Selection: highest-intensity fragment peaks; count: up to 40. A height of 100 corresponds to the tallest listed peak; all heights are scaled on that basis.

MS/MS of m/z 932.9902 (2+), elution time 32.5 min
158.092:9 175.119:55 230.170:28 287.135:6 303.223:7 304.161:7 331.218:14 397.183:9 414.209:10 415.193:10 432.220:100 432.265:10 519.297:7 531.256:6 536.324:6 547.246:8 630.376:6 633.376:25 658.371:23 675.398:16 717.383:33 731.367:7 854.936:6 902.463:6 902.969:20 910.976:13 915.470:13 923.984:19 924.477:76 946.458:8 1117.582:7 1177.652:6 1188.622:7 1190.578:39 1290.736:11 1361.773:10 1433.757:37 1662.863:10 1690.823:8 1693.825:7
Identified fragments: 175.12 = y1, 304.16 = y2, 432.22 = y3, 547.25 = y4, 731.37 = y6, 946.46 = y8, 1190.58 = y10, 331.22 = b1, 432.27 = b2, 519.30 = b3, 675.40 = b4, 1433.76 = b11, 717.38 = b11++, 158.09 = y1-NH3, 287.14 = y2-NH3, 414.21 = y3-H2O, 415.19 = y3-NH3, 658.37 = b4-NH3, 1117.58 = b8-NH3, 1188.62 = b9-NH3, 303.22 = a1, 923.98 = precursor-H2O++, 924.48 = precursor-NH3++, 531.26 = int PFSQA, 230.17 = intact tag
Leading candidate: (tmt)-TTSRPFSQAIDQER (0.99)
PTMs: a TMT 6/10/11-plex tag on the N-terminus | Elemental formula: C76[13C]4H130N23[15N]O27 | Theoretical neutral mass: 1863.9642 Da | Error: +0.9 ppm | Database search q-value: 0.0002 | Protein's organism: Drosophila melanogaster

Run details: The analysed material came from Drosophila melanogaster. The protease here was trypsin. Fragment spectra were generated by HCD and measured on Orbitrap Fusion.